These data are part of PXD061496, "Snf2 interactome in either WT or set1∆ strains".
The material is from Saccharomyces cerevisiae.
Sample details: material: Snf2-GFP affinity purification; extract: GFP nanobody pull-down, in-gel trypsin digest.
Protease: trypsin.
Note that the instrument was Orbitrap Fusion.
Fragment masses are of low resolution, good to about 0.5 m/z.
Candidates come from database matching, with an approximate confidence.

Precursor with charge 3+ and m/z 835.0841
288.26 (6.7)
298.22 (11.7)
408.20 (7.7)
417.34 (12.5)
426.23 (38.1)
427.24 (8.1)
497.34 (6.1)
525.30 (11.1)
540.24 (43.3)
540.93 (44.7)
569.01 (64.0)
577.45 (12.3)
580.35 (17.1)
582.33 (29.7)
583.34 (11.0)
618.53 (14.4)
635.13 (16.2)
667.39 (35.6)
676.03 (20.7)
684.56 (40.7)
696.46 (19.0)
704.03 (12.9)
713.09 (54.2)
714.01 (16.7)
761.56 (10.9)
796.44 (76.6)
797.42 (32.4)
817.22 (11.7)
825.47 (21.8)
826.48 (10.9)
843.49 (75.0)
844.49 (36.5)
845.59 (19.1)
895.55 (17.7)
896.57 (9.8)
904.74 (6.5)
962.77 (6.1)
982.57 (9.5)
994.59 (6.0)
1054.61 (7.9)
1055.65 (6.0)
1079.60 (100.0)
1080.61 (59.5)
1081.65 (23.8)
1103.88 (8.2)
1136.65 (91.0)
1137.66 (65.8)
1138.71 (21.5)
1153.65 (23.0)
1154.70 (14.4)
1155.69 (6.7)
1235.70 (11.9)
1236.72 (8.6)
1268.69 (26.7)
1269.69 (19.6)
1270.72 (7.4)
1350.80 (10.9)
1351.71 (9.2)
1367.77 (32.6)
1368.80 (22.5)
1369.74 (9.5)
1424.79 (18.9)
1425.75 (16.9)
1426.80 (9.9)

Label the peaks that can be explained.
288.26 is y2 +LR, 417.34 is y3 +E, 580.35 is y4 +Y, 667.39 is y5 +S, 796.44 is y6 +E, 895.55 is y7 +V, 982.57 is y8 +S, 1079.60 is y9 +P, 540.24 is y9++, 1136.65 is y10 +G, 569.01 is y10++, 1235.70 is y11 +V, 618.53 is y11++, 1350.80 is y12 +D, 676.03 is y12++, 904.74 is y17++, 1103.88 is y21++, 298.22 is b3 +TPV, 696.46 is b7, 843.49 is b8 +M[Oxidation], 1054.61 is b11 +PGG, 1153.65 is b12 +V, 577.45 is b12++, 1268.69 is b13 +D, 635.13 is b13++, 1367.77 is b14 +V, 684.56 is b14++, 1424.79 is b15 +G, 713.09 is b15++, 761.56 is b16++ +P, 962.77 is b20++, 825.47 is b8-H2O, 704.03 is b15-H2O++, 797.42 is y6 iso1, 826.48 is b8-H2O iso1, 844.49 is b8 iso1, 896.57 is y7 iso1, 1055.65 is b11 iso1, 1080.61 is y9 iso1, 1137.66 is y10 iso1, 1154.70 is b12 iso1, 1236.72 is y11 iso1, 1269.69 is b13 iso1, 1351.71 is y12 iso1, 1368.80 is b14 iso1, 1425.75 is b15 iso1

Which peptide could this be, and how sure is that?
1. TPVPSTLM[Oxidation]PGGVDVGPSVESYELR (prob. 98%)

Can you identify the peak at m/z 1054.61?
What appears at m/z 1054.61 is b11, namely the first 11 residues (TPVPSTLMPGG), charge 1+.

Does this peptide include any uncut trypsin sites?
None were missed.

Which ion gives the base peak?
Ion y9 is the peak at m/z 1079.60: the last 9 residues (PSVESYELR), charge 1+.

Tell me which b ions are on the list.
b3, b7, b8, b11, b12, b13, b14, b15, b16 and b20.